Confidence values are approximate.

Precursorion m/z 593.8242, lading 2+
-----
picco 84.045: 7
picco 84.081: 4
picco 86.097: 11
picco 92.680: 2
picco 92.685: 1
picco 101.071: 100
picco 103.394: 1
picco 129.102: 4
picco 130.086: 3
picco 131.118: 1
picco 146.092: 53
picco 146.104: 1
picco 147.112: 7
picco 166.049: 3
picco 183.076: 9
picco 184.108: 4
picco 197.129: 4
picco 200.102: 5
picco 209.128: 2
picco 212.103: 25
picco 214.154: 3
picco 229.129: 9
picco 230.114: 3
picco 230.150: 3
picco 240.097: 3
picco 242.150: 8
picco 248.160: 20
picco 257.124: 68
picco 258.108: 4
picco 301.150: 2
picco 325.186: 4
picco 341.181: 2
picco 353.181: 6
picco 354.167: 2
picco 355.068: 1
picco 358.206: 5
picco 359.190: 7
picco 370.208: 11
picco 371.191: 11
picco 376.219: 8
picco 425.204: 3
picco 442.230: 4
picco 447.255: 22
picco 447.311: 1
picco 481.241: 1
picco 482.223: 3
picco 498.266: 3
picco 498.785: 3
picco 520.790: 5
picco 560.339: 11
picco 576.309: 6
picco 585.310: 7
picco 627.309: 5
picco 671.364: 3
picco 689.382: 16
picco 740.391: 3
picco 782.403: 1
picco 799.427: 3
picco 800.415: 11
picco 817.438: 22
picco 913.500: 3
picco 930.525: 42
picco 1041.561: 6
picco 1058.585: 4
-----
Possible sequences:
  (cam)-AQLQEIAQTK - leaning, 75%
Neutral mass: 1185.634 Da
What each peak is:
- 84.05: imm(E-H2O)
- 84.08: imm(K-NH3)
- 86.10: imm(L/I)
- 101.07: a1+
- 129.10: y1-H2O+
- 130.09: y1-NH3+
- 147.11: y1+
- 200.10: internal AQ
- 212.10: internal QT-H2O
- 214.15: internal QL-CO
- 229.13: a2+
- 230.11: internal QT
- 230.15: y2-H2O+
- 240.10: b2-NH3+
- 242.15: internal QL
- 248.16: y2+
- 257.12: b2+
- 258.11: internal QE
- 301.15: internal AQT
- 353.18: b3-NH3+
- 358.21: y3-H2O+
- 359.19: y3-NH3+
- 370.21: b3+
- 371.19: internal LQE
- 376.22: y3+
- 442.23: internal QEIA
- 447.26: y4+
- 481.24: b4-NH3+
- 498.27: b4+
- 520.79: y9-H2O++
- 560.34: y5+
- 585.31: precursor-NH3++
- 627.31: b5+
- 689.38: y6+
- 740.39: b6+
- 799.43: y7-H2O+
- 800.42: y7-NH3+
- 817.44: y7+
- 913.50: y8-NH3+
- 930.53: y8+
- 1041.56: y9-NH3+
- 1058.59: y9+

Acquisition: enzyme=trypsin. Spectra were acquired by HCD fragmentation.